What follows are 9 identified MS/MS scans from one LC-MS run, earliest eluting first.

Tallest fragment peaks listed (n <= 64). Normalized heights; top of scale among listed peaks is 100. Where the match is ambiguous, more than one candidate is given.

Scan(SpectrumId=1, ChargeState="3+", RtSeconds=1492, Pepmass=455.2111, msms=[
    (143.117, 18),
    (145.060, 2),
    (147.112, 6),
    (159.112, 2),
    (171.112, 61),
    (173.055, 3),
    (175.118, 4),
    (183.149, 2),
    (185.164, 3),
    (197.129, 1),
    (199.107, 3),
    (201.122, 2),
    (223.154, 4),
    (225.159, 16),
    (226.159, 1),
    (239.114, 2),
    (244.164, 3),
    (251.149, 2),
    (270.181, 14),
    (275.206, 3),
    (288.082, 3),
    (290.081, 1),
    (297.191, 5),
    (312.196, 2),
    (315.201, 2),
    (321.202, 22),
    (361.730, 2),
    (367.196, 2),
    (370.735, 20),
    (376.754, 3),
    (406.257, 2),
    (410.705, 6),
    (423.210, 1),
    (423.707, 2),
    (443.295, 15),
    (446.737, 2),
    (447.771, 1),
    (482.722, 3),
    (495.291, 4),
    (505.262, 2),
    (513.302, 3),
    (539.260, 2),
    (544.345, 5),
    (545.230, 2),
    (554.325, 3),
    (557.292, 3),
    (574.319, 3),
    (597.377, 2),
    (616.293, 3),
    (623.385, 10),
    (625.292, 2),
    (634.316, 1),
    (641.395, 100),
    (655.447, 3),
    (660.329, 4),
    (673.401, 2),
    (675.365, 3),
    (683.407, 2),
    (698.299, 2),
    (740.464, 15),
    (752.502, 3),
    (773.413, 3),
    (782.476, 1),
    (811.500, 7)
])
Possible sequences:
1) NGDIC[+57.0215]ETSDKPK: 90%
Elemental formula: C54H90N16O23S
Matched intensity: 5%
Assignments:
147.112: y1
244.164: y2
482.722: y8++
539.260: y9++
557.292: y5-NH3
574.319: y5
625.292: y11++
675.365: y6
Likely interfering peptide: VAVPTPAKK (2+, m/z 455.79): b2 171.112, b3 270.181, y2 275.206, y4 443.295, y5 544.345, y6 641.395, y7 740.464, y8 811.500

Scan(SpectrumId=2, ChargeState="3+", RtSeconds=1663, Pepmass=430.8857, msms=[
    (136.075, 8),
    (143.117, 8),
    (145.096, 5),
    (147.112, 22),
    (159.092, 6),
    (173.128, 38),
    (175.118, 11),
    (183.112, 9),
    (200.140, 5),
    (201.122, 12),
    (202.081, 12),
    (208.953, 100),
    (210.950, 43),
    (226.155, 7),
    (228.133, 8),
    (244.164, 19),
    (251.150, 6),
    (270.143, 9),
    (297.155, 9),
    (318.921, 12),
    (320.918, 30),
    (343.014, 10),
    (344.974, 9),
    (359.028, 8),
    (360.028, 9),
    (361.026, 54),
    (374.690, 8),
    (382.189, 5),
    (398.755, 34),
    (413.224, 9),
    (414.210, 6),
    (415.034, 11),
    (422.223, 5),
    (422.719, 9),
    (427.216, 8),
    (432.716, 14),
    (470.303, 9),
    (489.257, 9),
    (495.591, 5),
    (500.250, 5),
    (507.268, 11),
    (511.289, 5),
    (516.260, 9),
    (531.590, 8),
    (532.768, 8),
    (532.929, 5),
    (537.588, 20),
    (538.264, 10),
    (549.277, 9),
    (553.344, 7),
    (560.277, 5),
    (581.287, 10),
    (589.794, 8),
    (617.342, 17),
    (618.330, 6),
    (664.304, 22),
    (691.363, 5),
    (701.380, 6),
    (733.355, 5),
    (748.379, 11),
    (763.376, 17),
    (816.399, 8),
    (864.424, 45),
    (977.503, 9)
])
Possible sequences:
1) DPTLYANNVQR: 85%
2) anything else: 15%
Elemental formula: C55H87N17O19
Matched intensity: 12%
Assignments:
136.075: immonium Y
175.118: y1
427.216: b4
432.716: y7++
489.257: y8++
864.424: y7
977.503: y8

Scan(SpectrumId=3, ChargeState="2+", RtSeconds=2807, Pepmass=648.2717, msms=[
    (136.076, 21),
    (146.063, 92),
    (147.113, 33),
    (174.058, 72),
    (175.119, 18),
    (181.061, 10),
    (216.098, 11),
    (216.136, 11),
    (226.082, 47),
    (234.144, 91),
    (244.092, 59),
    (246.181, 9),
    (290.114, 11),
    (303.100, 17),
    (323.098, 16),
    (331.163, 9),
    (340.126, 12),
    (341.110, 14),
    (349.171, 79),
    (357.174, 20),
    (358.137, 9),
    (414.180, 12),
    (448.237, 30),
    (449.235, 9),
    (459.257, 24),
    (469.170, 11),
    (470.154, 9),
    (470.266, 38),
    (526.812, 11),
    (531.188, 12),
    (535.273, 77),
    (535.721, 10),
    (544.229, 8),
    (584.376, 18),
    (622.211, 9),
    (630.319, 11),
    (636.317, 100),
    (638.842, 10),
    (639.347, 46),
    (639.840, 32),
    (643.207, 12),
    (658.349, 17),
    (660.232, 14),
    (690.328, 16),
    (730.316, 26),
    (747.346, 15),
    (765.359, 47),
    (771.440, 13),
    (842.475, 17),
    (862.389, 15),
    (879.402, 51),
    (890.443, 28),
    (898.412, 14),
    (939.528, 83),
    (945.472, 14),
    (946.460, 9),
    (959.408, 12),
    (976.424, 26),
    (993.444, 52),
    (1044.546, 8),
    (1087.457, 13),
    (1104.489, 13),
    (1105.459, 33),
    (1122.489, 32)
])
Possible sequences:
1) [+42.0106]-MENNETSVDSK: 99%
Elemental formula: C50H82N14O24S
Matched intensity: 62%
Source protein: Caspase-3 (CASP 3, C4PFX6)
Location: 1-11
Assignments:
146.063: a1
147.113: y1
174.058: b1
216.098: int EN-CO
216.136: y2-H2O
226.082: int EN-H2O
234.144: y2
244.092: int EN
303.100: b2
331.163: y3-H2O
340.126: int ENN-H2O
349.171: y3
358.137: int ENN
448.237: y4
531.188: b4
535.273: y5
636.317: y6
643.207: b5-NH3
660.232: b5
747.346: y7-H2O
765.359: y7
879.402: y8
976.424: y9-NH3
993.444: y9
1104.489: y10-H2O
1105.459: y10-NH3
1122.489: y10

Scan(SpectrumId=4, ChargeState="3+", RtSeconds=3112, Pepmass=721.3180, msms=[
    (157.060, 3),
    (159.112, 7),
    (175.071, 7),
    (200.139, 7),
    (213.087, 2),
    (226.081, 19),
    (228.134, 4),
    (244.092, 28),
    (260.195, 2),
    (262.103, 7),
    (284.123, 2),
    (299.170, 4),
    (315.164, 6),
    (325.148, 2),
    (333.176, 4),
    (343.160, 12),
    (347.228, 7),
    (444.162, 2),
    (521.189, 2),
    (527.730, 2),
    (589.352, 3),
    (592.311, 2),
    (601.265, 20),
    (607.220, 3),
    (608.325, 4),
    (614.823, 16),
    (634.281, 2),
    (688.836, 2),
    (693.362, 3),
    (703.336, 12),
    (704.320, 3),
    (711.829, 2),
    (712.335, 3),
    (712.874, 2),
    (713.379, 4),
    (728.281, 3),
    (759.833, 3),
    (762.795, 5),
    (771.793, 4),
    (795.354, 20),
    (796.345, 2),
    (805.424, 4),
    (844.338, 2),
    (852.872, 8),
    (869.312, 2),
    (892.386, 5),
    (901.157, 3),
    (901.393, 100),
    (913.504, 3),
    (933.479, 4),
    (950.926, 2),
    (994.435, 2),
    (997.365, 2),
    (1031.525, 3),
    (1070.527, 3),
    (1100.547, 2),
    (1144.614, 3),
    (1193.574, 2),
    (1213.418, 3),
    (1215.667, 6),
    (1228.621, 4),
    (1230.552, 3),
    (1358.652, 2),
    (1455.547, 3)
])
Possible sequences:
1) SSSVPDAC[+57.0215]QC[+57.0215]HQSELESLK: 99%
Elemental formula: C86H140N26O35S2
Matched intensity: 55%
Assignments:
157.060: b2-H2O
175.071: b2
213.087: int PD
244.092: b3-H2O
260.195: y2
262.103: b3
284.123: int PDA
343.160: b4-H2O
347.228: y3
589.352: y5
759.833: y12++
795.354: y13++
805.424: y7
852.872: y14++
892.386: y15-H2O++
901.393: y15++
933.479: y8
950.926: y16++
994.435: y17++
1070.527: y9
1358.652: y11

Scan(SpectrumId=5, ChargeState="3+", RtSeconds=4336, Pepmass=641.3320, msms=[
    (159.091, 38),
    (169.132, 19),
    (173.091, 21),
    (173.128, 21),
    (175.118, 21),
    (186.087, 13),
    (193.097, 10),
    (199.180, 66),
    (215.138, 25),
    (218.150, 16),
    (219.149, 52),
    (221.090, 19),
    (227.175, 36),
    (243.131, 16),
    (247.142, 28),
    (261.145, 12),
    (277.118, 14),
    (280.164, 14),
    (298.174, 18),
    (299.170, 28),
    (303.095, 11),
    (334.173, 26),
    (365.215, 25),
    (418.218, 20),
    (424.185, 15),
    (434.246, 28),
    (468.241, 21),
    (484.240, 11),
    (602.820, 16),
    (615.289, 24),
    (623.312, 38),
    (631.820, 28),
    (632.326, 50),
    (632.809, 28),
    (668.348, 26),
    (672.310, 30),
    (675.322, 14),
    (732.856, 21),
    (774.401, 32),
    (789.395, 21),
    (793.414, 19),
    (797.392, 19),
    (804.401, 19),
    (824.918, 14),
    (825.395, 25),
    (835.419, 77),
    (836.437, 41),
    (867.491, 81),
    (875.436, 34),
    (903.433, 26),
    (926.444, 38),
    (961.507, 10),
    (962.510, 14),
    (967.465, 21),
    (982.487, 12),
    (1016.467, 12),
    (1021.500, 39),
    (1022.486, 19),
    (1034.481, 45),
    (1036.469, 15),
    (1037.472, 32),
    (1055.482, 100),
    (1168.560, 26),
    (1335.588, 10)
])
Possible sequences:
1) TATALEMPDRENTFVVK: 90%
Elemental formula: C83H136N22O28S
Matched intensity: 14%
Assignments:
173.091: b2
173.128: y3++
602.820: y10++
668.348: y11++
732.856: y12++
789.395: y13++
797.392: b8-H2O
824.918: y14++
836.437: y7
875.436: y15++

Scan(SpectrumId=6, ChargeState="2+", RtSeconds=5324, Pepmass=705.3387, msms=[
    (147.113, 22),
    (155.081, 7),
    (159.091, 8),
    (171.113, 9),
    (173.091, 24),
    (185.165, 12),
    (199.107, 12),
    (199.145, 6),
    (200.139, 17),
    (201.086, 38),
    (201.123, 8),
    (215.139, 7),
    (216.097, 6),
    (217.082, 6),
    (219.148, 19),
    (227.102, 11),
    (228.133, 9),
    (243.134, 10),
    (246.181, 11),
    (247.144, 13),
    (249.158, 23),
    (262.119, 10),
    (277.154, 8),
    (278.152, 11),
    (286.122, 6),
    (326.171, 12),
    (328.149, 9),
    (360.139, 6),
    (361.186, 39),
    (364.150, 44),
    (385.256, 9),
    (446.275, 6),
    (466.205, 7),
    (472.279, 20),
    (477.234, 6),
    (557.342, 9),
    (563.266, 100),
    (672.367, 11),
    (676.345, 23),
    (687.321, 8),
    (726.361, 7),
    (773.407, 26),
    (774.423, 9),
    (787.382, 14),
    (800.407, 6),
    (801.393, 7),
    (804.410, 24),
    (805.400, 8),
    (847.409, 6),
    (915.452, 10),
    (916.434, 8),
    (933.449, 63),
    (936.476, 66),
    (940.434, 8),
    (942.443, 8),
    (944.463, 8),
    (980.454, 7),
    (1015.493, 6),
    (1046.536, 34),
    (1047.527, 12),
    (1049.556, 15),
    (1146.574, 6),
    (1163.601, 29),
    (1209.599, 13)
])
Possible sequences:
1) AEYLEQLPGMMK: 99%
Elemental formula: C62H100N14O19S2
Matched intensity: 49%
Assignments:
147.113: y1
155.081: int PG
173.091: a2
201.086: b2
215.139: int LE-CO
243.134: int LE
249.158: int YL-CO
277.154: int YL
278.152: y2
286.122: int PGM
364.150: b3
477.234: b4
563.266: y5
676.345: y6
787.382: y7-NH3
804.410: y7
847.409: b7
916.434: y8-NH3
933.449: y8
944.463: b8
1046.536: y9
1209.599: y10

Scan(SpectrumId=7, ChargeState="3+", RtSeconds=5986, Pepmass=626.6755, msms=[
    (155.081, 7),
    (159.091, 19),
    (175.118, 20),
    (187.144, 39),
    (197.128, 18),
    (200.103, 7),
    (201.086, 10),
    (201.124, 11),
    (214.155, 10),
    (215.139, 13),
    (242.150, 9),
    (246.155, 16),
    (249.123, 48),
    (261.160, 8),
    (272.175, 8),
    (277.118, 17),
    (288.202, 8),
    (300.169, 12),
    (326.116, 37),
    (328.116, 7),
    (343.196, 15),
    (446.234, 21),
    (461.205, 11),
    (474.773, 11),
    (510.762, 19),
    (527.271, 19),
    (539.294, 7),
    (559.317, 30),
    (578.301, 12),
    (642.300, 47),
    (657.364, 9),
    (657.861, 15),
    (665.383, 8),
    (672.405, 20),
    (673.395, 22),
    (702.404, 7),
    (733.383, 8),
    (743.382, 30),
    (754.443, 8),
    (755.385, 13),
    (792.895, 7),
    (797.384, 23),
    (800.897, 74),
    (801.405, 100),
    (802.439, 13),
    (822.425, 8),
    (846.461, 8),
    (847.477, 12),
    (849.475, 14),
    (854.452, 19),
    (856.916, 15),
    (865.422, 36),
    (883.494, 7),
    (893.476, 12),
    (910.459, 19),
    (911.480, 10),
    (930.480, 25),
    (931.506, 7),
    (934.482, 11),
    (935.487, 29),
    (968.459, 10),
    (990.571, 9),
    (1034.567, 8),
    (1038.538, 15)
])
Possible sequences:
1) [+42.0106]-AAWRPPKVEELLAEAR: 99%
Elemental formula: C85H136N24O24
Matched intensity: 19%
Source protein: Galactokinase (Galk1, A0A3L7HBS5)
Location: 2-17
Assignments:
159.091: immonium W
175.118: y1
246.155: y2
446.234: y4
474.773: b8++
527.271: b4
539.294: b9++
559.317: y5
672.405: y6
847.477: y14++
849.475: b7
930.480: y8
931.506: b8-NH3

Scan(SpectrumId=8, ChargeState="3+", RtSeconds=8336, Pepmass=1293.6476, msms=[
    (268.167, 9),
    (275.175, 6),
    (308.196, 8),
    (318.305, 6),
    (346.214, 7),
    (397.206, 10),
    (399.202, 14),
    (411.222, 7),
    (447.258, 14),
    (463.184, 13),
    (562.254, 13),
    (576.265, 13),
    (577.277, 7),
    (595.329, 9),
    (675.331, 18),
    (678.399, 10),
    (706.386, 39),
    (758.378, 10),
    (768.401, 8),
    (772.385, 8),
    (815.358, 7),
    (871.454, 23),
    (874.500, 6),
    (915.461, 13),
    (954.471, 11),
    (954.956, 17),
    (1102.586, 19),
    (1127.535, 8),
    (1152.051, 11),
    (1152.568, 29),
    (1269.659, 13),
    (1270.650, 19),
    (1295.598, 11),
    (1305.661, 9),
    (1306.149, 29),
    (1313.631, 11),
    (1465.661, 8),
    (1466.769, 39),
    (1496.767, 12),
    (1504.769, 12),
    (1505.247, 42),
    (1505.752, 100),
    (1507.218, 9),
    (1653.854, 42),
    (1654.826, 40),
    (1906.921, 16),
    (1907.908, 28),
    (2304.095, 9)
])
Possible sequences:
1) VDFAELPVPPGFPPIPGLEPSTGVEEDSMAATLATAQK: 90%
Elemental formula: C175H272N40O57S
Matched intensity: 23%
Source protein: Coiled-coil and C2 domain-containing protein 1B (Cc2d1b, G3GVZ4)
Location: 436-473
Assignments:
275.175: y2
346.214: y3
447.258: y4
562.254: b5
675.331: b6
772.385: b7
871.454: b8
874.500: y9
1152.051: y23++
1269.659: b12
1305.661: y26++
1465.661: y14
1504.769: y30++
1906.921: y19
1907.908: y19 isotope

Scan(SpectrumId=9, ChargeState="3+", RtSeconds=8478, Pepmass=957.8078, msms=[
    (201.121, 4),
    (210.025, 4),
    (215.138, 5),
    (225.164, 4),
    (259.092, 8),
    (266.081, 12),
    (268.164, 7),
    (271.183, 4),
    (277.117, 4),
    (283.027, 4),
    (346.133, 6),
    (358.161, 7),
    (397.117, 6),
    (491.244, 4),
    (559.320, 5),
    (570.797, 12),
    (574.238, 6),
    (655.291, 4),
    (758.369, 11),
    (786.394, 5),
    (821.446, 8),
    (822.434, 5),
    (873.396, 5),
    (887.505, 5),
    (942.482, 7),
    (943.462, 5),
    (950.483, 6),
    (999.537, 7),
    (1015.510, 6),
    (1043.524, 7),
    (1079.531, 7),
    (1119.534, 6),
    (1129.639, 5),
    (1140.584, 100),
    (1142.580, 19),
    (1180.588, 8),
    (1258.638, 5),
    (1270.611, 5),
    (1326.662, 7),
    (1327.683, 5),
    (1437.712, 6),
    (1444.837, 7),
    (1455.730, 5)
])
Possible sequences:
1) EEVVSELGNGIAAFESVPTAIYC[+57.0215]FLR: 90%
Elemental formula: C129H199N31O41S
Matched intensity: 52%
Assignments:
259.092: b2
277.117: int FE
358.161: b3
570.797: y9++
655.291: b6-H2O
758.369: y5
786.394: b7
942.482: y7
1043.524: y8
1140.584: y9
1180.588: b12-H2O
1326.662: y11
1437.712: y12-H2O
1455.730: y12

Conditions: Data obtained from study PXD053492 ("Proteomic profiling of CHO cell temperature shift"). The sample was sourced from Cricetulus griseus. The study asks how lowering culture temperature changes the proteome of a monoclonal antibody-producing CHO-K1 cell line. Shake-flask cultures were grown at 37 °C, and after 48 h some flasks were shifted to 31 °C while the others stayed at 37 °C. Cells were sampled for label-free LC-MS/MS proteomics. Cells were lysed in RIPA buffer with sonication, then digested with trypsin by semi-automated SP3. Peptides were separated by nano C18 reversed-phase LC with a 150 min gradient and analysed by Orbitrap DDA (top 20 HCD) in positive mode. Digestion of the proteins employed trypsin. How were the spectra acquired? On Orbitrap Eclipse, using HCD.